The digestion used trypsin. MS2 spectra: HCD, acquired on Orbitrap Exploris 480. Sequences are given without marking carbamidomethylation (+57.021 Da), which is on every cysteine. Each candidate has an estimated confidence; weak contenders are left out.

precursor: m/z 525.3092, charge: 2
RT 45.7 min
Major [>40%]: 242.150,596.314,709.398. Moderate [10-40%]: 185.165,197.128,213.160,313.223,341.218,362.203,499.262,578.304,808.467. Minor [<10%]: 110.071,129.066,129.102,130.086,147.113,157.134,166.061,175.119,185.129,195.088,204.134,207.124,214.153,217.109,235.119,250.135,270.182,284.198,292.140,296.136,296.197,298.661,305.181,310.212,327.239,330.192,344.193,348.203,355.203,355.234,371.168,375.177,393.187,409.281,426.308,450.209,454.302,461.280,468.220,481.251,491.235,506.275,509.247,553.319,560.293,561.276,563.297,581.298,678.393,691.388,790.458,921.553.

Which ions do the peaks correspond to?
y1	147.113
y2	204.134
y3	305.181
y4	362.203
y5	499.262
y5 2+	250.135
y6	596.314
y6 2+	298.661
y7	709.398
y7 2+	355.203
y8	808.467
y9	921.553
y9 2+	461.280
b2	129.066
b3	242.150
b4	341.218
b5	454.302
y1-H2O	129.102
y1-NH3	130.086
y4-H2O	344.193
y5-H2O	481.251
y6-H2O	578.304
y7-H2O	691.388
y8-H2O	790.458
a3	214.153
a4	313.223
a5	426.308
int(AL-CO)	157.134
int(AL)	185.129
int(LV-CO)	185.165
int(HG)	195.088
int(PH-CO)	207.124
int(LV)	213.160
int(PH)	235.119
int(ALV)	284.198
int(PHG)	292.140
int(HGT)	296.136
int(VLP)	310.212
int(LPH)	348.203
int(PHGT)	393.187
int(PHGTG)	450.209
immonium H	110.071

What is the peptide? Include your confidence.
1. GALVLPHGTGK [99%]